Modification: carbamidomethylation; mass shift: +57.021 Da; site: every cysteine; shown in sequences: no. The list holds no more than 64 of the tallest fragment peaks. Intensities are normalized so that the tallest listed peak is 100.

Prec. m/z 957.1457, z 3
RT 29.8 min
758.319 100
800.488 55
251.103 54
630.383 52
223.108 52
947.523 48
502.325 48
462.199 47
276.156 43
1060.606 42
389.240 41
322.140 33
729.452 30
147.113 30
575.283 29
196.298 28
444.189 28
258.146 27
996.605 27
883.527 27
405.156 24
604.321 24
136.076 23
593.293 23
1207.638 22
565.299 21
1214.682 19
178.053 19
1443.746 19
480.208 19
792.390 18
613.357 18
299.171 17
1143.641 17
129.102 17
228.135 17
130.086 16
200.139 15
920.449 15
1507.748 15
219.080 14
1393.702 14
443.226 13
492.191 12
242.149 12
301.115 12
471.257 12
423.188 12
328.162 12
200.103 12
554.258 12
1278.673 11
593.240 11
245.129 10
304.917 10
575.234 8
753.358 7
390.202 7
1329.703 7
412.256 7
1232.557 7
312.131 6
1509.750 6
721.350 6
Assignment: SYATGIQAQGGTNINDAM(+15.99)LM(+15.99)AVQLLEK (99%)
PTMs: oxidation on M18 and oxidation on M20
Molecular formula: C121H201N33O43S2
Monoisotopic mass: 2868.3997 Da
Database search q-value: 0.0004
From protein: Inter-alpha-trypsin inhibitor heavy chain H4 (ITIH4, Q3T052)
Organism: Bos taurus
Measured neutral mass: 2868.415 Da
Order taken from the database: S1-Y2, G10-I14
Fragment ions:
800.49 → y7
251.10 → b2
630.38 → y5
223.11 → a2
947.52 → y8
502.33 → y4
462.20 → b5-H2O
276.16 → y2
1060.61 → y9
389.24 → y3
322.14 → b3
729.45 → y6
147.11 → y1
575.28 → b6-H2O
258.15 → y2-H2O
996.61 → y9-CH4SO
883.53 → y8-CH4SO
604.32 → y10++
136.08 → immonium Y
593.29 → b6
1207.64 → y10
565.30 → a6
1214.68 → y11-CH4SO
1443.75 → y13-CH4SO
480.21 → b5
792.39 → b8
613.36 → y5-NH3
299.17 → internal-GIQ
1143.64 → y10-CH4SO
129.10 → y1-H2O
228.14 → internal-NI
130.09 → y1-NH3
200.14 → internal-NI-CO
920.45 → b9
1507.75 → y13
219.08 → internal-AM(+15.99)
1393.70 → y12
443.23 → internal-TNIN
242.15 → internal-IQ
301.12 → internal-NDA
423.19 → b4
328.16 → internal-QAQ
200.10 → internal-QA
1278.67 → y11
1329.70 → y12-CH4SO
412.26 → internal-AVQL
1232.56 → b13-NH3
721.35 → b7

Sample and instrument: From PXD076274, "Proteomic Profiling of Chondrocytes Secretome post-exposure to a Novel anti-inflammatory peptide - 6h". The sample under study is from Homo sapiens. The study tests an anti-inflammatory peptide (PTD-p65) targeting NF-κB p65 signalling as a therapy for osteoarthritis. TNFα-stimulated SW1353 chondrosarcoma chondrocytes were pretreated with the peptide, and their secreted proteins after 6 h of treatment were profiled by label-free LC-MS/MS. Experimental condition: strain: SW1353. The proteins underwent trypsin digestion. Instrument used: Q Exactive HF.